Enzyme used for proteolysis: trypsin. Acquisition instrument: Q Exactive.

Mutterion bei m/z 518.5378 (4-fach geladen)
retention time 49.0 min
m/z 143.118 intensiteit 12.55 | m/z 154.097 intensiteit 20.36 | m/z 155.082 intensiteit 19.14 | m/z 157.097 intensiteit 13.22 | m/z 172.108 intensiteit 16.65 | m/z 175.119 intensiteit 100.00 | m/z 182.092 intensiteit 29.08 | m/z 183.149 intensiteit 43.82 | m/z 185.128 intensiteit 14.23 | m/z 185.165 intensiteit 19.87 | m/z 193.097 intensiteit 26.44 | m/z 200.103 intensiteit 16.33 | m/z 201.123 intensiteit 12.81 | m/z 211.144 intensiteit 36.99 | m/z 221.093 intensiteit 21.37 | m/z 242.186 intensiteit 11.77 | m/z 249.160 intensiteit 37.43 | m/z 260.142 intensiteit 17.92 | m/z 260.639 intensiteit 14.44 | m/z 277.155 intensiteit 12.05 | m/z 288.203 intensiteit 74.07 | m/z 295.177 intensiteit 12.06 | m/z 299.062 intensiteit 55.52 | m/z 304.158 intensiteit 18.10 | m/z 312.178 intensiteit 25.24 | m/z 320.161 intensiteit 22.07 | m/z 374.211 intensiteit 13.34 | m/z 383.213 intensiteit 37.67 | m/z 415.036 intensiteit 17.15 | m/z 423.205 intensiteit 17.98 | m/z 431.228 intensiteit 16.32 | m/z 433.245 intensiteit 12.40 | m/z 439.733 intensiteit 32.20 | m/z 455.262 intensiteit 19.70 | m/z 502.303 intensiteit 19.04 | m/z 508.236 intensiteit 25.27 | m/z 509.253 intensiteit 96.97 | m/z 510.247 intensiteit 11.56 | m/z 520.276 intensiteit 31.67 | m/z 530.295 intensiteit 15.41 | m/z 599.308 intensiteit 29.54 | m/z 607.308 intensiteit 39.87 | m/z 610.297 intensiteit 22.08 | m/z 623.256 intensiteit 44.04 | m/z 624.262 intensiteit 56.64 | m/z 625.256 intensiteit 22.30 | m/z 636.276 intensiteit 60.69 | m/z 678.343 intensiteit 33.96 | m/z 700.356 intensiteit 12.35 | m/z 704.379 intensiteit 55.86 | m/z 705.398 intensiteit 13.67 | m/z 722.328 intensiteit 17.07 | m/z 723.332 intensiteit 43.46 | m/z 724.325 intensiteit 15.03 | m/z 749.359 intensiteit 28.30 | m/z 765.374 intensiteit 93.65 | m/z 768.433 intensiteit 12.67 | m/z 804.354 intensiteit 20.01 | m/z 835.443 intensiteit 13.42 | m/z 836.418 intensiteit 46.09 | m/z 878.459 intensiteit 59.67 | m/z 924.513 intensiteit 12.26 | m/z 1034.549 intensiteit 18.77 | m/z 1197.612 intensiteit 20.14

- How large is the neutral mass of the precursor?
  That works out to 2070.122 Da: (m/z − 1.00728) × 4.

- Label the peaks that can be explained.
  175.119: y1; 260.142: b2; 260.639: y4++; 304.158: y5++; 312.178: y2; 320.161: internal YGV; 383.213: y3; 423.205: b3; 431.228: internal PLYG; 433.245: internal LYGV; 439.733: y8++; 502.303: internal YLKP; 520.276: y4; 530.295: internal PLYGV; 599.308: y11++; 607.308: y5; 678.343: y6; 704.379: y13++; 765.374: y7; 768.433: y14++; 878.459: y8; 1034.549: y10; 1197.612: y11

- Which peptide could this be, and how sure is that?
  MKYLKPLYGVLSASHAHR
Chance of being right: 99%

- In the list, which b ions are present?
  b2 and b3.

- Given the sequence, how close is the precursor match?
  Using the theoretical m/z of 518.5372, one obtains an error of +1.2 ppm.